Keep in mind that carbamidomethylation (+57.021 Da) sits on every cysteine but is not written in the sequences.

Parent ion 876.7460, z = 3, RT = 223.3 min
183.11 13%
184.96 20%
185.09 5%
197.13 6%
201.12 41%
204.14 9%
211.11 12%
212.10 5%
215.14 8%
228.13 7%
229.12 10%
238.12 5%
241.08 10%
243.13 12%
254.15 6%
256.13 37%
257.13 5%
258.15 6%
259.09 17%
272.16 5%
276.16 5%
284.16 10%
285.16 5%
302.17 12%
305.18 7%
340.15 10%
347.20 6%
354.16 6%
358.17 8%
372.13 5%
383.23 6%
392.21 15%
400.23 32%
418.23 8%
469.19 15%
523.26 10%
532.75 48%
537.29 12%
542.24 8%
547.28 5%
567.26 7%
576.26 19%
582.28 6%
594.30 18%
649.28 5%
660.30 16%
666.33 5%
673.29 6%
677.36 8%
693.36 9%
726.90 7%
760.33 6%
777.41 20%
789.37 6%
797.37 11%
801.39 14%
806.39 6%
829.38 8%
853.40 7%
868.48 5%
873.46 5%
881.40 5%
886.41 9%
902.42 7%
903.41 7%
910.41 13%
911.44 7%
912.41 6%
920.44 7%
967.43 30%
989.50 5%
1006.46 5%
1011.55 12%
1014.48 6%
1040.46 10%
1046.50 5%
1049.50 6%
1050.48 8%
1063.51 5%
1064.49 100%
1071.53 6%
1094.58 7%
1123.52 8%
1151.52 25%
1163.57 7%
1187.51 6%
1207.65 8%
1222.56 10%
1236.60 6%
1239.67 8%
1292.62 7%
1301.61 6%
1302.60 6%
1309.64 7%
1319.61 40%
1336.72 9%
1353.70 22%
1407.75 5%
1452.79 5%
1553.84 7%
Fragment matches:
204.14: y2
305.18: y3
392.21: y4
523.26: y5
594.30: y6
693.36: y7
853.40: y8
910.41: y9
967.43: y10
1064.49: y11
532.75: y11++
1151.52: y12
576.26: y12++
1222.56: y13
1319.61: y14
660.30: y14++
272.16: b3
806.39: b7
920.44: b8
1309.64: b11
567.26: y12-H2O++
1301.61: y14-H2O
1302.60: y14-NH3
254.15: b3-H2O
789.37: b7-NH3
902.42: b8-H2O
903.41: b8-NH3
1049.50: b9-H2O
1050.48: b9-NH3
1163.57: b10-NH3
1292.62: b11-NH3
183.11: internal VT-H2O
185.09: internal SP
201.12: internal VT
212.10: internal PGG
215.14: internal LE-CO
238.12: internal PAS-H2O
243.13: internal LE
256.13: internal PAS
372.13: internal PGGC
542.24: internal PGGCVA
Proposed sequence: AVTFSNWNFLEPASPGGCVAMSTGK (99%)
Calculated monoisotopic mass: 2627.2148 Da | Precursor error: +0.5 ppm | Bond coverage: 16 of 24 | Organism: Homo sapiens | Order not shown by the fragments: A1-T3, F4-W7, F9-E11, G24-K25

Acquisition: The sample comes from Homo sapiens. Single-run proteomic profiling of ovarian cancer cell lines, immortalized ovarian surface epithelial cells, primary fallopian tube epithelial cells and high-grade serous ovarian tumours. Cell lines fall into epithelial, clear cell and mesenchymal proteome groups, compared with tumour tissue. Sample details: material: high-grade serous ovarian tumour tissue; clinical group: high-grade serous ovarian cancer. enzyme=trypsin. MS2 fragmentation method: HCD.